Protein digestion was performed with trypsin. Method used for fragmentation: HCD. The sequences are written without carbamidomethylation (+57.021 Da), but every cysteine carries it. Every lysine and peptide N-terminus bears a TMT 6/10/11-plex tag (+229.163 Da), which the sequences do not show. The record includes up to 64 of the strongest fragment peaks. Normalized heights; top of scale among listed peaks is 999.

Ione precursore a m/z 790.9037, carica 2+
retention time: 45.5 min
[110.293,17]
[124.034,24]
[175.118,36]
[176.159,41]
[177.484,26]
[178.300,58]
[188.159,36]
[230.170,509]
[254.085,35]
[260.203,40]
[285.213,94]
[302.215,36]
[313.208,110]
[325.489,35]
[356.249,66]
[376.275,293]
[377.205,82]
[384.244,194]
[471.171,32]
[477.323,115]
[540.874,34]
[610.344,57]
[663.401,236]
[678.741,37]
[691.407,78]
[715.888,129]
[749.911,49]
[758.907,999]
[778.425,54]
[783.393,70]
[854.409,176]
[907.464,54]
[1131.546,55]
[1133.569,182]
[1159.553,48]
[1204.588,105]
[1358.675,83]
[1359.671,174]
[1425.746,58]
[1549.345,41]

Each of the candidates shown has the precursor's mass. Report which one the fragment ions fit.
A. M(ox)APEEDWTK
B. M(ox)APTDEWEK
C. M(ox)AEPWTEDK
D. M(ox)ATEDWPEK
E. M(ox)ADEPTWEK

Option A, M(ox)APEEDWTK.

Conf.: secure
Fragment assignments: tag ion 230.170, y1 376.275, b1 377.205, b2-64 384.244, PEED internal 471.171, y2 477.323, y3 663.401, precursor-64^2 758.907, y4 778.425, b6-64 854.409, y5 907.464, y7 1133.569, y8 1204.588